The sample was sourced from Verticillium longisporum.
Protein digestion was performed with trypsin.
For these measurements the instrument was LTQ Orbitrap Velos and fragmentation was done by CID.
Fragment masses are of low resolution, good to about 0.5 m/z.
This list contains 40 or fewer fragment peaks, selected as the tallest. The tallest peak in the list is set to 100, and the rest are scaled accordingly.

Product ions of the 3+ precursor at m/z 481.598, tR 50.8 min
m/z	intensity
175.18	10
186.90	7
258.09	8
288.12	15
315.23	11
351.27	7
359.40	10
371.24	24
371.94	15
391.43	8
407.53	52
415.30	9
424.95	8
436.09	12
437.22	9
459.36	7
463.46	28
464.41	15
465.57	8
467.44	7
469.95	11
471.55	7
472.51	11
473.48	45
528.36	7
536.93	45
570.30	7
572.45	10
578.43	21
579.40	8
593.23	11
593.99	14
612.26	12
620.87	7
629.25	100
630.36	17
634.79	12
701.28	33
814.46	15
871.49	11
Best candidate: DAAIMQALGVNAIR
How sure: high, 99%
Elemental formula: C61H107N19O19S
Calculated monoisotopic mass: 1441.7711 Da
Explained intensity: 67%
Bonds covered: 11 of 13
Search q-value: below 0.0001
Neutral mass: 1441.772 Da
Order not shown by the fragments: D1-A3
Matched peaks: y1 = 175.18, b3 = 258.09, y2 = 288.12, y6²⁺ = 315.23, b7²⁺ = 351.27, y3 = 359.40, b4 = 371.24, y7²⁺ = 371.94, y8²⁺ = 407.53, y9²⁺ = 471.55, y4 = 473.48, y10²⁺ = 536.93, y5 = 572.45, b12²⁺ = 578.43, y12²⁺ or y6 = 629.25, b13²⁺ = 634.79, b7 = 701.28, b8 = 814.46, b9 = 871.49